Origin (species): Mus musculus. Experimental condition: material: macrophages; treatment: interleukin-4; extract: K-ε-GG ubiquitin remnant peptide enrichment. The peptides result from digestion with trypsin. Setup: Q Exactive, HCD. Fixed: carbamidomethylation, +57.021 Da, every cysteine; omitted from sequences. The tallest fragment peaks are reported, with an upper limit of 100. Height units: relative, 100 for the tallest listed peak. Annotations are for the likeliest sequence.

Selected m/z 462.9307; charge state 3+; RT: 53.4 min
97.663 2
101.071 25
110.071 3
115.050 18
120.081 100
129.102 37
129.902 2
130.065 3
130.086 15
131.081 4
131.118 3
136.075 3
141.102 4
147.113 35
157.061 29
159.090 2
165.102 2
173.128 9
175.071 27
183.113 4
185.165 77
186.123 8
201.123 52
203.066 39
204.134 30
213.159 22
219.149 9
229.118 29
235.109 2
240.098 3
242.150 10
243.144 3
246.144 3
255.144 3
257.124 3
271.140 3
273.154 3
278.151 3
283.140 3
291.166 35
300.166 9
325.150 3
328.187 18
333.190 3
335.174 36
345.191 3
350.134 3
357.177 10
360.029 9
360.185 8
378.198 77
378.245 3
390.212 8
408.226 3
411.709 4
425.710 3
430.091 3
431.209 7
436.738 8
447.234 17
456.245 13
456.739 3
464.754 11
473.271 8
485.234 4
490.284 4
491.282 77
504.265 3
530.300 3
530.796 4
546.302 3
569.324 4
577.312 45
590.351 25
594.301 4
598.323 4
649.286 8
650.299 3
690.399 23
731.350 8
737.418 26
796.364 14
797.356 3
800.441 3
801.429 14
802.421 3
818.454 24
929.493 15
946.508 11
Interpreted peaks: 185.17: a(2), 577.31: y(4), 129.10: y(1)-H2O, 335.17: y(3), 147.11: y(1), 101.07: Q immonium, 818.45: y(6), 690.40: y(5), 213.16: b(2), 328.19: b(3), 130.09: y(1)-NH3, 929.49: y(7)-NH3, 801.43: y(6)-NH3, 946.51: y(7), 357.18: internal DLQ, 431.21: internal K[+114.0429]GM, 485.23: internal DLQQ, 530.80: y(8)^2 isotope, 569.32: b(5), 530.30: y(8)^2, 278.15: y(2)
Candidate sequences:
#1 VLDLQQIK[+114.0429]GMK (confidence 99%)
PTMs: a diglycine remnant of ubiquitin on K8 | Elemental formula: C60H107N17O18S | Matched intensity: 34% | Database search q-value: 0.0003 | Source protein: 26S proteasome non-ATPase regulatory subunit 13 (Psmd13, Q9WVJ2) | Taxon: Mus musculus | Neutral mass: 1385.770 Da